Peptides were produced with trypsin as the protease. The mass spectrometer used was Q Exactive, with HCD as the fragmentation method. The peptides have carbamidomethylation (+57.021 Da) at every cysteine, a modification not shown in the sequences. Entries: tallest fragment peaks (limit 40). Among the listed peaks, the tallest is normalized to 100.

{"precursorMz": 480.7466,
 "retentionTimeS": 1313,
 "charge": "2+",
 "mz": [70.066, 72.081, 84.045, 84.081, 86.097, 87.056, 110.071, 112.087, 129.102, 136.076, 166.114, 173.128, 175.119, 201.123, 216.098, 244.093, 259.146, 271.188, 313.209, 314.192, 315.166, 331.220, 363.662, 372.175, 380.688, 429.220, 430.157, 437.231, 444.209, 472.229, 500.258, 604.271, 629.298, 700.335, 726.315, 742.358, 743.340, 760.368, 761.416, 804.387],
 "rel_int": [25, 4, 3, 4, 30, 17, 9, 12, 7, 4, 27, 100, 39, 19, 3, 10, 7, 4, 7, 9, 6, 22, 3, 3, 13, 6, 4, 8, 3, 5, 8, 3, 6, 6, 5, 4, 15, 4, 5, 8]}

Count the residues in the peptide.
It has 8 residues.

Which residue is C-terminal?
Arginine (R)

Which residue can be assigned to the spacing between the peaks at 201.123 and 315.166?
The separation is 114.043, consistent with asparagine (N) at residue mass 114.043.

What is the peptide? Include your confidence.
SLNEADRR 99%

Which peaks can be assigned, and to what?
{"175.119": "y1", "331.220": "y2", "259.146": "y4²⁺", "760.368": "y6", "380.688": "y6²⁺", "437.231": "y7²⁺", "201.123": "b2", "315.166": "b3", "444.209": "b4", "313.209": "y2-H2O", "314.192": "y2-NH3", "429.220": "y3-NH3", "500.258": "y4-NH3", "629.298": "y5-NH3", "742.358": "y6-H2O", "743.340": "y6-NH3", "372.175": "y6-NH3²⁺", "173.128": "a2", "472.229": "precursor-NH3²⁺", "216.098": "int NE-CO", "244.093": "int NE", "430.157": "int NEAD", "84.045": "imm E-H2O", "86.097": "imm L/I", "87.056": "imm N", "112.087": "imm R-NH3"}

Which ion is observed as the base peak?
The ion a2 accounts for m/z 173.128: the first 2 residues (SL), charge 1+, minus CO.